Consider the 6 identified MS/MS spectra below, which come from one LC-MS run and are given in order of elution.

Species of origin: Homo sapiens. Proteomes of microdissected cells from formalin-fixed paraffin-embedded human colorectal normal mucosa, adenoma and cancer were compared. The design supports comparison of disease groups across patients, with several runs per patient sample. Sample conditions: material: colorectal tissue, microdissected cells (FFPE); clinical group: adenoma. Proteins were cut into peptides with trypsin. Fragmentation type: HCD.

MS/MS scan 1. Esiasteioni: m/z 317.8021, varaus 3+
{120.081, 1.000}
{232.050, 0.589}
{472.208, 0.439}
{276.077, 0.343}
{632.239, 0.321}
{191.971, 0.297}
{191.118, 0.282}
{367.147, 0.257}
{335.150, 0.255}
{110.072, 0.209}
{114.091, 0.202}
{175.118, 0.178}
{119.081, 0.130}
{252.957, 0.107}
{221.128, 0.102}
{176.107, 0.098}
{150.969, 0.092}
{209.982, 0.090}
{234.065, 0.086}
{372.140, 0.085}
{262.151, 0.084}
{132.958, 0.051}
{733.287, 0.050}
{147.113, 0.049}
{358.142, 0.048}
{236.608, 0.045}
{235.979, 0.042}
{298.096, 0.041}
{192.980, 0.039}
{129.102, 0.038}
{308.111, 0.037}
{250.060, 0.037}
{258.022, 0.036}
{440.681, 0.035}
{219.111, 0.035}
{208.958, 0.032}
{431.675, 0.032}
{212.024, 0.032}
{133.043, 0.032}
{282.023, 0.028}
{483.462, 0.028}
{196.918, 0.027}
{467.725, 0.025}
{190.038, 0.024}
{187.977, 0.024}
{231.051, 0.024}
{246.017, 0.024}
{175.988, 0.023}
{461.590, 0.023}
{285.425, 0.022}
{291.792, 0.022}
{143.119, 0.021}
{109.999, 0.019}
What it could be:
1) AFTC(+57.02)HC(+57.02)R 99%
Chemical formula: C38H58N14O11S2; Precursor mass error: -0.7 ppm; Cleavages seen: 6 of 6; Species: Homo sapiens; Order not fixed by the main ion series: none
What each peak is:
H immonium: 110.072
F immonium: 120.081
C(cam) immonium: 133.043
y1: 175.118
a2: 191.118
b2: 219.111
y3(2+): 236.608
int. C(+57.02)H: 298.096
y4-NH3(2+): 308.111
y2: 335.150
y5-H2O(2+): 358.142
y5(2+): 367.147
y6-H2O(2+): 431.675
y6(2+): 440.681
y3: 472.208
y4: 632.239
y5: 733.287

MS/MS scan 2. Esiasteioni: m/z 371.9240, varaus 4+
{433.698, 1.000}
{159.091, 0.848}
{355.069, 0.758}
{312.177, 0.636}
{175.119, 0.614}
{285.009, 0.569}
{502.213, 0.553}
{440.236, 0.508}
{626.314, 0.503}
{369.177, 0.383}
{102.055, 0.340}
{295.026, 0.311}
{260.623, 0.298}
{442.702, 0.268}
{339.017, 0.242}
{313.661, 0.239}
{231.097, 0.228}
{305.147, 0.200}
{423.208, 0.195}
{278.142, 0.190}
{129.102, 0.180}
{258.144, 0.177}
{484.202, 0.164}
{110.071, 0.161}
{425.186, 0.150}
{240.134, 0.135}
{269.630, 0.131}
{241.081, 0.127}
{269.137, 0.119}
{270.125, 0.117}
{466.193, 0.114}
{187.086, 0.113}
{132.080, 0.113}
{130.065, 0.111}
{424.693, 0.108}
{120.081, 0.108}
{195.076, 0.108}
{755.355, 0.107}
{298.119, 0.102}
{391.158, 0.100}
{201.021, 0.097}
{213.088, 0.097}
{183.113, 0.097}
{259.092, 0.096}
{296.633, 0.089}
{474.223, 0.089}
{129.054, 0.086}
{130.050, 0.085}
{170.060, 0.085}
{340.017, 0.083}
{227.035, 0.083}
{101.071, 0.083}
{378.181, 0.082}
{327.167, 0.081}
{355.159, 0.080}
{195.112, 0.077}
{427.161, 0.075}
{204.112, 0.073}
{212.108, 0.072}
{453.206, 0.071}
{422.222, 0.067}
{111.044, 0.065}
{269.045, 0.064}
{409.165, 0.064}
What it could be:
1) KEDEVEEWQHR 99%
Chemical formula: C63H93N19O23; Precursor mass error: -1.5 ppm; Cleavages seen: 9 of 10; Species: Homo sapiens; Order not fixed by the main ion series: K1-E2
What each peak is:
Q immonium: 101.071
E immonium: 102.055
H immonium: 110.071
W immonium: 159.091
y1: 175.119
b3(2+): 187.086
y3-NH3(2+): 212.108
int. EE-CO: 231.097
b2-H2O: 240.134
int. EE-H2O: 241.081
b2: 258.144
int. EE: 259.092
y4-NH3(2+): 305.147
y2: 312.177
y4(2+): 313.661
b3-H2O: 355.159
y5-H2O(2+): 369.177
y5(2+): 378.181
y3-H2O: 422.222
y3-NH3: 423.208
y6-H2O(2+): 433.698
y3: 440.236
y6(2+): 442.702
b4-H2O: 484.202
b4: 502.213
y4: 626.314
y5: 755.355

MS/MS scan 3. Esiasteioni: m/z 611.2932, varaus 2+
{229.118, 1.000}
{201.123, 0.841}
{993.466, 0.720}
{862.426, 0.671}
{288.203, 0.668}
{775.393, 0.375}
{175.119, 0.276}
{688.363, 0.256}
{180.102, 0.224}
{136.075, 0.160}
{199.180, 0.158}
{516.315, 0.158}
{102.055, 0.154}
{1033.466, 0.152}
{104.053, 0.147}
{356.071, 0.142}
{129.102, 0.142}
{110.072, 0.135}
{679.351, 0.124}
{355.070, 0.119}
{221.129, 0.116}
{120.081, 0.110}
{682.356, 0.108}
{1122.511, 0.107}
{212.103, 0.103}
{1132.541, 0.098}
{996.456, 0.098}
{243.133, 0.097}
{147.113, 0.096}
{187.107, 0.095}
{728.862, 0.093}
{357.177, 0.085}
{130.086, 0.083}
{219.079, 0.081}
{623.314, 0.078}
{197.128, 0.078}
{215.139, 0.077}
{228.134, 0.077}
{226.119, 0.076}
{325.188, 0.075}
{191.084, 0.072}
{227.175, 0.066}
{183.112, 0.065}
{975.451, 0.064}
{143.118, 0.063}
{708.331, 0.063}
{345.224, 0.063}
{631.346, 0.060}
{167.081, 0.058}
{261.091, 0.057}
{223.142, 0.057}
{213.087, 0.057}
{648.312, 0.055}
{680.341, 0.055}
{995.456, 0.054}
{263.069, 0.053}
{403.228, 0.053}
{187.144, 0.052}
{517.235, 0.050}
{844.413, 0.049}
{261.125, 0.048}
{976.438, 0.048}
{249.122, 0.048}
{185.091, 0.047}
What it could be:
1) VEMSSGDLDLR 99%
Chemical formula: C49H84N14O20S; Precursor mass error: +0.9 ppm; Cleavages seen: 10 of 10; Species: Homo sapiens; Order not fixed by the main ion series: none
What each peak is:
E immonium: 102.055
M immonium: 104.053
y1: 175.119
int. MS-CO: 191.084
a2: 201.123
int. MS: 219.079
b2: 229.118
int. EM: 261.091
y2: 288.203
y3: 403.228
y4: 516.315
y5: 631.346
y6: 688.363
y7: 775.393
y8-H2O: 844.413
y8: 862.426
y9-H2O: 975.451
y9-NH3: 976.438
y9: 993.466
y10: 1122.511

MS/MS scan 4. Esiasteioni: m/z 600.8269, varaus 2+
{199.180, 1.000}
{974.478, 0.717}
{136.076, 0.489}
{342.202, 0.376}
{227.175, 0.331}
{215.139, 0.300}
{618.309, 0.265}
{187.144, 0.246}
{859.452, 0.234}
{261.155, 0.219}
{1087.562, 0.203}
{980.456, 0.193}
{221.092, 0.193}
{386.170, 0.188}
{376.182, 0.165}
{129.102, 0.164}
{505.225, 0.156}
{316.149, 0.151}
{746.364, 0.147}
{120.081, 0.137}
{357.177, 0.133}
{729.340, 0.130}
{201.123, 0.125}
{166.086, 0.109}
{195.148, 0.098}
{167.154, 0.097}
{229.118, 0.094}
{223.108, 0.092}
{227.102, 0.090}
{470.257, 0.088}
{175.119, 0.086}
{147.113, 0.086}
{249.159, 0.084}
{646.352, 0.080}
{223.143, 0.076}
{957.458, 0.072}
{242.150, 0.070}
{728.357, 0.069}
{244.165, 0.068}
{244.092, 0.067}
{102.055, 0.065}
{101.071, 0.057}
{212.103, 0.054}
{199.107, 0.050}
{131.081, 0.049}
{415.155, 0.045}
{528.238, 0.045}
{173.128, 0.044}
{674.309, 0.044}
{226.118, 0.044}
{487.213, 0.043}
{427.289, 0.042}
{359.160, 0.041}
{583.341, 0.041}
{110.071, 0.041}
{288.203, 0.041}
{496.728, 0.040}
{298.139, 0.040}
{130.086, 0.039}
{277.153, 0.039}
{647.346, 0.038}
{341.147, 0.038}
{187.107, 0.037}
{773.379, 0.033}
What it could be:
1) ILDLQLEDNK 99%
Chemical formula: C52H89N13O19; Precursor mass error: -0.4 ppm; Cleavages seen: 9 of 9; Species: Homo sapiens; Order not fixed by the main ion series: none
What each peak is:
Q immonium: 101.071
E immonium: 102.055
y1-H2O: 129.102
y1-NH3: 130.086
y1: 147.113
a2: 199.180
int. LD-CO: 201.123
b2: 227.175
int. LD: 229.118
int. LQ: 242.150
y2: 261.155
b3: 342.202
int. DLQ: 357.177
y3: 376.182
int. LDLQ: 470.257
y4-H2O: 487.213
y4: 505.225
b5: 583.341
y5: 618.309
y6-H2O: 728.357
y6-NH3: 729.340
y6: 746.364
y7: 859.452
y8-NH3: 957.458
y8: 974.478
y9: 1087.562

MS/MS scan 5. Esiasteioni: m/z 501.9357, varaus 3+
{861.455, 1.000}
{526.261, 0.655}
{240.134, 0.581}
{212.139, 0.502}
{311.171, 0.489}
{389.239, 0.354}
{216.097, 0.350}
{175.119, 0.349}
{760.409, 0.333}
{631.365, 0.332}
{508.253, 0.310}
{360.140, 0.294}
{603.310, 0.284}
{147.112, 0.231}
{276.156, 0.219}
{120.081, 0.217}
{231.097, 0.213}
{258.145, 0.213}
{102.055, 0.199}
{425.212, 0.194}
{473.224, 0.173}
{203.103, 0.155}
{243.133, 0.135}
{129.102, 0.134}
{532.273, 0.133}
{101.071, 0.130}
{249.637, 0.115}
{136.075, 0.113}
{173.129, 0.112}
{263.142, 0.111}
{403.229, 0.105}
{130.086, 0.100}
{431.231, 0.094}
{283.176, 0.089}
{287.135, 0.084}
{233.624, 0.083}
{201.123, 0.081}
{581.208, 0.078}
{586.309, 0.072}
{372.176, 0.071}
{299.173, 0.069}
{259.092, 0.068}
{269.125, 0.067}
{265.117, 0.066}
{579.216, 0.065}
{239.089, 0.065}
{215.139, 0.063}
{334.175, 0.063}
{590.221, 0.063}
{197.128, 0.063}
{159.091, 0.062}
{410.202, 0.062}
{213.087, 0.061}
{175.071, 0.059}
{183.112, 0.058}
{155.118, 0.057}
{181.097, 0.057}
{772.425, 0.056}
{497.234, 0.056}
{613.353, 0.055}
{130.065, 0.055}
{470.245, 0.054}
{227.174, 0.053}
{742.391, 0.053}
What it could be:
1) (+43.01)-NLATTVTEEILEK 99%
Chemical formula: C64H110N16O25; Precursor mass error: +1.6 ppm; Cleavages seen: 6 of 12; Species: Homo sapiens; Order not fixed by the main ion series: N1-V6, E9-I10
What each peak is:
E immonium: 102.055
y1-H2O: 129.102
y1-NH3: 130.086
y1: 147.112
y2-H2O: 258.145
y2: 276.156
int. TEE: 360.140
int. EEI: 372.176
y3: 389.239
b4-H2O: 425.212
y7(2+): 431.231
int. TEEI: 473.224
b5-H2O: 526.261
y5-H2O: 613.353
y5: 631.365
y6-H2O: 742.391
y6: 760.409
y7: 861.455

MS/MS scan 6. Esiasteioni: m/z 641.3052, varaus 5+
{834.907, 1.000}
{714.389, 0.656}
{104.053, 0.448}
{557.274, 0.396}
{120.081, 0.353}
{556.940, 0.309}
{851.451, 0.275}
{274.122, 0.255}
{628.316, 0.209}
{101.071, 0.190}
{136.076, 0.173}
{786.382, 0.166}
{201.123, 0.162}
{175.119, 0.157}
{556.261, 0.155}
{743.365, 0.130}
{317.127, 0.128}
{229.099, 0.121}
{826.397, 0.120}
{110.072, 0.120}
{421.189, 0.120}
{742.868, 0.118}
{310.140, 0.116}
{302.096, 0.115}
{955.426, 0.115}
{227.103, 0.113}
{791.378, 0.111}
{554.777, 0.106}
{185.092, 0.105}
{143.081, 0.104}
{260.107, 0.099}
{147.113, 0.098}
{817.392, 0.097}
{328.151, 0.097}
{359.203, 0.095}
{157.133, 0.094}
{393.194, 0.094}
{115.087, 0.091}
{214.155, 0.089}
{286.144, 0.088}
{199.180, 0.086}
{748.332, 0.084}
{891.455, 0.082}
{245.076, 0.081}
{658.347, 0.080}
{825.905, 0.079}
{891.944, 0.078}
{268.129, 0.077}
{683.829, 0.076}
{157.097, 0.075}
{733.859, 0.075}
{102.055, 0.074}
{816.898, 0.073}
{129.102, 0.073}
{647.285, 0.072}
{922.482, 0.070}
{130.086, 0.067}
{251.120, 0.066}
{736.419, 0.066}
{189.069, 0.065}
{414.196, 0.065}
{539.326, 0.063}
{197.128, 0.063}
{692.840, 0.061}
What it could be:
1) AAMFPETLDEGMQIPSTQFDAAHPTNVQR 99%
Chemical formula: C138H212N38O46S2; Precursor mass error: +1.1 ppm; Cleavages seen: 15 of 28; Species: Homo sapiens; Order not fixed by the main ion series: P5-E6, L8-Q13, T17-Q18, D20-A21, P24-Q28
What each peak is:
Q immonium: 101.071
E immonium: 102.055
M immonium: 104.053
H immonium: 110.072
a2: 115.087
F immonium: 120.081
b2: 143.081
int. PS-CO: 157.097
y1: 175.119
int. PS: 185.092
int. GM: 189.069
int. PE: 227.103
int. DE: 245.076
int. MQ: 260.107
b3: 274.122
int. DEG: 302.096
int. PET-H2O: 310.140
int. GMQ: 317.127
int. PET: 328.151
a4: 393.194
int. PSTQ: 414.196
b4: 421.189
y10(2+): 554.777
int. PETLD: 556.261
y15(3+): 556.940
y15(3+)+i: 557.274
y11(2+): 628.316
b6: 647.285
y12-NH3(2+): 683.829
y6: 714.389
y13-H2O(2+): 733.859
y13(2+): 742.868
y13(2+)+i: 743.365
b7: 748.332
y14(2+): 786.382
y15-H2O(2+): 825.905
y15-NH3(2+): 826.397
y15(2+): 834.907
y7: 851.451
y16(2+): 891.455
y8: 922.482